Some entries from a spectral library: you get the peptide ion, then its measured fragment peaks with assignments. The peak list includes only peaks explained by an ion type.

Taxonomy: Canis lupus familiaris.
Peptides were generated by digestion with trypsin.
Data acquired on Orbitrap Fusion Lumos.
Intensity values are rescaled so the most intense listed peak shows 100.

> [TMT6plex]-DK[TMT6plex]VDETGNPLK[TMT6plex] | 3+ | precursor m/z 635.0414
mz:230.170 int:59 cleaved tag
mz:345.197 int:13 b1+
mz:351.731 int:4 b2++
mz:376.276 int:65 y1+
mz:489.361 int:20 y2+
mz:564.817 int:6 b6-H2O++
mz:586.414 int:77 y3+
mz:650.851 int:7 b8-NH3++
mz:700.456 int:10 y4+
mz:707.886 int:10 b9++
mz:757.480 int:13 y5+
mz:858.529 int:11 y6+
mz:916.552 int:100 b4+
mz:969.556 int:6 y7-H2O+
mz:987.569 int:11 y7+
mz:1017.601 int:9 a5+
mz:1045.596 int:23 b5+
mz:1118.649 int:8 a6+
mz:1146.644 int:12 b6+
mz:1203.665 int:24 b7+
mz:1289.714 int:26 a8+
mz:1317.710 int:73 b8+
mz:1558.916 int:7 y10+
Match probability: 99%

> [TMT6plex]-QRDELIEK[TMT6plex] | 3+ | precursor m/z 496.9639
mz:230.170 int:58 cleaved tag
mz:257.667 int:8 b2++
mz:315.182 int:45 b3++
mz:358.229 int:7 b1+
mz:376.276 int:56 y1+
mz:436.245 int:13 b5++
mz:487.307 int:16 y2-H2O+
mz:490.962 int:8 p-H2O+++
mz:492.788 int:9 b6++
mz:505.318 int:100 y2+
mz:557.309 int:10 b7++
mz:612.330 int:27 b3-NH3+
mz:618.403 int:44 y3+
mz:730.404 int:40 a4+
mz:731.488 int:18 y4+
mz:741.373 int:60 b4-NH3+
mz:758.400 int:70 b4+
mz:854.460 int:27 b5-NH3+
mz:860.529 int:10 y5+
mz:871.482 int:13 b5+
Match probability: 99%

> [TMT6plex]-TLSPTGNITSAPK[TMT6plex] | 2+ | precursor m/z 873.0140
mz:230.170 int:100 cleaved tag
mz:331.218 int:36 b1+
mz:376.276 int:26 y1+
mz:416.306 int:12 a2+
mz:444.302 int:29 b2+
mz:473.329 int:89 y2+
mz:531.334 int:44 b3+
mz:544.366 int:14 y3+
mz:631.403 int:11 y4+
mz:732.447 int:19 y5+
mz:900.502 int:28 b7+
mz:1114.639 int:12 b9+
mz:1214.692 int:23 y10+
mz:1301.734 int:9 y11+
Match probability: 99%

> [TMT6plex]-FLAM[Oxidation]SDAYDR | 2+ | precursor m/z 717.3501
mz:112.087 int:5 imm. R-NH3
mz:120.081 int:4 imm. F
mz:136.076 int:18 imm. Y
mz:158.092 int:16 y1-NH3+
mz:175.119 int:100 y1+
mz:230.170 int:97 cleaved tag
mz:273.119 int:17 y2-NH3+
mz:290.146 int:5 y2+
mz:349.244 int:52 a1+
mz:377.239 int:54 b1+
mz:436.184 int:11 y3-NH3+
mz:453.210 int:4 y3+
mz:462.328 int:19 a2+
mz:490.323 int:35 b2+
mz:507.220 int:6 y4-NH3+
mz:524.247 int:92 y4+
mz:533.367 int:6 a3+
mz:561.361 int:41 b3+
mz:622.246 int:3 y5-NH3+
mz:639.274 int:21 y5+
mz:644.397 int:13 b4-CH4SO+
mz:709.277 int:3 y6-NH3+
mz:726.307 int:15 y6+
mz:731.431 int:4 b5-CH4SO+
mz:809.342 int:15 y7-CH4SO+
mz:846.458 int:57 b6-CH4SO+
mz:880.380 int:24 y8-CH4SO+
mz:910.455 int:7 b6+
mz:917.492 int:20 b7-CH4SO+
mz:981.498 int:3 b7+
mz:993.466 int:23 y9-CH4SO+
mz:1080.553 int:5 b8-CH4SO+
mz:1195.584 int:18 b9-CH4SO+
Match probability: 99%

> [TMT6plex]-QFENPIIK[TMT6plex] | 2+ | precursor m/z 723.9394
mz:120.081 int:5 imm. F
mz:183.150 int:5 internal PI-CO
mz:211.145 int:7 internal PI
mz:230.170 int:100 cleaved tag
mz:330.234 int:33 a1+
mz:358.229 int:63 b1+
mz:376.276 int:84 y1+
mz:391.163 int:5 internal FEN
mz:477.303 int:16 a2+
mz:489.360 int:45 y2+
mz:505.298 int:26 b2+
mz:602.447 int:8 y3+
mz:606.347 int:13 a3+
mz:634.340 int:47 b3+
mz:699.499 int:83 y4+
mz:715.427 int:27 p-NH3++
mz:720.388 int:13 a4+
mz:748.385 int:73 b4+
mz:796.517 int:7 y5-NH3+
mz:813.541 int:20 y5+
mz:845.437 int:24 b5+
mz:930.527 int:21 a6+
mz:942.586 int:12 y6+
mz:958.523 int:27 b6+
mz:1071.611 int:22 b7+
mz:1089.655 int:23 y7+
Match probability: 99%